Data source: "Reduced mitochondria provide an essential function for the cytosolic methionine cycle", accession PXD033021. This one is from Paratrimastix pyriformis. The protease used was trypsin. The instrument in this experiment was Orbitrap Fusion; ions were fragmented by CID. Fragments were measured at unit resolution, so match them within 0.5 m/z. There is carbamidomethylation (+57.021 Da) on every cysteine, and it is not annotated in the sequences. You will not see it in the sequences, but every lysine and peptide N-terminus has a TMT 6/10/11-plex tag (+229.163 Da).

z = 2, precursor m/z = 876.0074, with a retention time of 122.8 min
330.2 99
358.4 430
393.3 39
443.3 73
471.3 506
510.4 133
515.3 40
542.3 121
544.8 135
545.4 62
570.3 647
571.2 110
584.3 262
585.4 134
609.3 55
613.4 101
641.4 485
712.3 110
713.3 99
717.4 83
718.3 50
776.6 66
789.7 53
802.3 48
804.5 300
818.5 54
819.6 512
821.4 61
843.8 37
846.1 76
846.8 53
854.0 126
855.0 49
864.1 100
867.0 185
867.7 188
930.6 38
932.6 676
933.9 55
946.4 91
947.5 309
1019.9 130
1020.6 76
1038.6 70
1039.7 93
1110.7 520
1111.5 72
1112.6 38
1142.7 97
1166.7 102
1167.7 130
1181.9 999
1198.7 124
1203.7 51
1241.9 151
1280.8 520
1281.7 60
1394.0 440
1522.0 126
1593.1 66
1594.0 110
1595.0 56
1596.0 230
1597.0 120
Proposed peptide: QLVAYQPLVTFSR, probability 99%
Molecular formula: C79[13C]4H132N19[15N]O21
Theoretical neutral mass: 1749.9980 Da
Error: +1.3 ppm
Explained intensity: 69%
Bonds covered: 8 of 12
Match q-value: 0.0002
Protein match: E3 ubiquitin-protein ligase (PAPYR_3188, A0ABQ8UN07)
Taxon: Paratrimastix pyriformis
Fragment matches:
a1: 330.2
b1: 358.4
a2: 443.3
b2: 471.3
y4: 510.4
a3: 542.3
b3: 570.3
b3 isotope: 571.2
y5: 609.3
a4: 613.4
b4: 641.4
a5: 776.6
b5: 804.5
y7: 819.6
precursor-H2O 2+: 867.0
y8-NH3: 930.6
b6: 932.6
y8: 947.5
y9: 1110.7
y9 isotope: 1111.5
b8: 1142.7
y10: 1181.9
b9: 1241.9
y11: 1280.8
y11 isotope: 1281.7
y12: 1394.0